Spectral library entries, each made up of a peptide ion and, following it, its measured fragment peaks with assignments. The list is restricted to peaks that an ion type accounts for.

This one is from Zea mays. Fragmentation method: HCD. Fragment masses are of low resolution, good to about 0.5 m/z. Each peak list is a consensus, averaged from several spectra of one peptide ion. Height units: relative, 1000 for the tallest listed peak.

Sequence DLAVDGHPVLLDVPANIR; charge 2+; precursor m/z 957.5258
[
175.16 86 <y1>
201.17 89 <a2>
229.17 104 <b2>
282.19 57 <b3-H2O>
300.18 140 <b3>
381.27 44 <b4-H2O>
473.33 41 <y4>
570.47 182 <y5>
663.57 95 <y12-H2O++>
669.52 432 <y6>
670.52 86 <y6 13C>
672.57 58 <y12++>
680.45 288 <a7>
690.39 59 <b7-H2O>
701.21 58 <y13++>
708.38 244 <b7>
709.34 62 <b7 13C>
758.65 74 <y14++>
784.55 107 <y7>
785.69 41 <y7 13C>
897.58 101 <y8>
904.58 73 <b9>
948.91 83 <p-H2O++>
1010.65 114 <y9>
1011.66 59 <y9 13C>
1017.59 59 <b10>
1109.69 64 <y10>
1206.79 1000 <y11>
1207.82 421 <y11 13C>
1245.75 117 <b12>
1246.74 58 <b12 13C>
1344.82 56 <b13>
1400.94 45 <y13>
1515.94 62 <y14>
1516.91 51 <y14 13C>
]
Certainty: 0.99

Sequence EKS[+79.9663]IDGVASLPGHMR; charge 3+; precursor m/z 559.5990
[
175.09 112 <y1>
240.09 99 <b2-H2O>
258.16 42 <b2>
299.18 381 <y5++>
306.20 57 <y2>
443.21 51 <y3>
500.29 165 <y4>
501.28 64 <y4 13C>
580.32 90 <y5-NH3 or b11-H2O++>
597.32 1000 <y5>
598.31 278 <y5 13C>
635.29 38 <b5-H2O>
797.45 120 <y7>
798.40 33 <y7 13C>
868.54 73 <y8>
]
Certainty: 0.99

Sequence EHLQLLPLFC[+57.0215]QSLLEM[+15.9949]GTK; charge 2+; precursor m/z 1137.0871
[
120.16 138 <immonium F>
129.13 124 <y1-H2O>
147.05 122 <y1>
249.03 509 <b2-H2O>
267.05 1000 <b2>
362.10 391 <b3-H2O>
380.13 978 <b3>
381.18 177 <b3 13C>
452.12 169 <y4>
490.13 632 <b4-H2O>
508.20 634 <b4>
509.25 135 <b4 13C>
581.19 199 <y5>
593.31 251 <a5>
603.30 488 <b5-H2O>
621.35 851 <b5>
622.34 301 <b5 13C>
694.37 141 <y6>
706.43 151 <a6>
716.34 170 <b6-H2O>
734.35 955 <b6>
735.34 264 <b6 13C>
894.50 107 <y8>
1128.22 145 <p-H2O++>
1182.51 141 <y10>
1539.74 819 <y13>
1540.76 512 <y13 13C>
1652.86 163 <y14>
]
Certainty: 0.99